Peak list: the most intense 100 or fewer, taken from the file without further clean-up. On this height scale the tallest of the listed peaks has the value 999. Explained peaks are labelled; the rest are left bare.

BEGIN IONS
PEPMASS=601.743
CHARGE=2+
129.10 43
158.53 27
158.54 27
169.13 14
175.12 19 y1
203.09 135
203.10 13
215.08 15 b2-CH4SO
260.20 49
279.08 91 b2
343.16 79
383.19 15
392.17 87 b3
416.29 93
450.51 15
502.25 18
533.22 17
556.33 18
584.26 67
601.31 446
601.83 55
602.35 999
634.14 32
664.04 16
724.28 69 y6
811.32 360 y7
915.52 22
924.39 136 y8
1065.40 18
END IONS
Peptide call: M(ox)MISGSMC(cam)NR
Conf.: 45%
Not ruled out: MM(ox)ISGSMC(cam)NR (45%)
Too few site-determining ions to place the modification firmly.
Species: Escherichia coli | Precursor neutral mass: 1201.471 Da

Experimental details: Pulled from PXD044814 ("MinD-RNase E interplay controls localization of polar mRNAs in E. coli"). The sample was taken from Escherichia coli. The sample: strain: chi1488 (minicell-producing); material: minicells (cell poles); extract: anti-GFP pull-down of MS2-GFP-bound RNA, on-bead tryptic digest. enzyme=trypsin. MS/MS acquired on Q Exactive Plus. Multiply charged fragments may be listed at their singly charged m/z, since the data were charge-deconvoluted.